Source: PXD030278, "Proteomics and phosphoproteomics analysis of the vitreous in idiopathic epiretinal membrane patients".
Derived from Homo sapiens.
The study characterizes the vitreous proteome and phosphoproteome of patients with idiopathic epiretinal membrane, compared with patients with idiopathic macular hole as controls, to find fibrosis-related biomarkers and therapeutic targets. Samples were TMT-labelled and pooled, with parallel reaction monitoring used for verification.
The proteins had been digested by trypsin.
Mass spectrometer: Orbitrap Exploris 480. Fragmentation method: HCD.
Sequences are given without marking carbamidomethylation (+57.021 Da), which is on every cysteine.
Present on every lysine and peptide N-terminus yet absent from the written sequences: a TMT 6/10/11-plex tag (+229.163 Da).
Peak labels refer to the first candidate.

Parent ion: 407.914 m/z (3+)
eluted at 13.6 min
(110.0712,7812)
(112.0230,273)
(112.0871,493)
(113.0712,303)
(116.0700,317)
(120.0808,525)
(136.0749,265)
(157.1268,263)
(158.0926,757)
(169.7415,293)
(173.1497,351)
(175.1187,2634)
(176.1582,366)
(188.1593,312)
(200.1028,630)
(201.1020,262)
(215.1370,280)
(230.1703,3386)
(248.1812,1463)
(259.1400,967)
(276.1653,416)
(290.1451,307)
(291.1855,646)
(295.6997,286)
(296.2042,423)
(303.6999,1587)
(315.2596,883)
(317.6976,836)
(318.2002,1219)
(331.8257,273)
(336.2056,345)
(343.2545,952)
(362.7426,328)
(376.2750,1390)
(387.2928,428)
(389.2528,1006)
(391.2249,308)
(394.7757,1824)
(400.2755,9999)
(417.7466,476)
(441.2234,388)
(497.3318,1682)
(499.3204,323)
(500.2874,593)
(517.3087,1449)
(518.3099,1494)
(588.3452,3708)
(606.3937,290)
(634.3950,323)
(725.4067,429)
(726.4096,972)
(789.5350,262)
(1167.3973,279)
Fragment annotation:
y1 +R 175.1187
y2 +T 276.1653
y3 +L 389.2528
y4 +Q 517.3087
y5 +A 588.3452
y6 +H 725.4067
b1 +L 343.2545
b2 +G 400.2755
b3 +P 497.3318
b4 +H 634.3950
b4^2 317.6976
y1-NH3 158.0926
y2-NH3 259.1400
y4-NH3 500.2874
a1 315.2596
a4 606.3937
internal AQ 200.1028
internal LT 215.1370
H immonium 110.0712
R-NH3 immonium 112.0871
cleaved tag 230.1703
Possible peptides:
1. LGPHAQLTR	high, 99%
Modifications: only the fixed ones; Protein: VPS10 domain-containing receptor SorCS2 (SORCS2, Q96PQ0); Position in protein: 58-66; Organism: Homo sapiens; Precursor neutral mass: 1220.720 Da; Order not shown by the fragments: none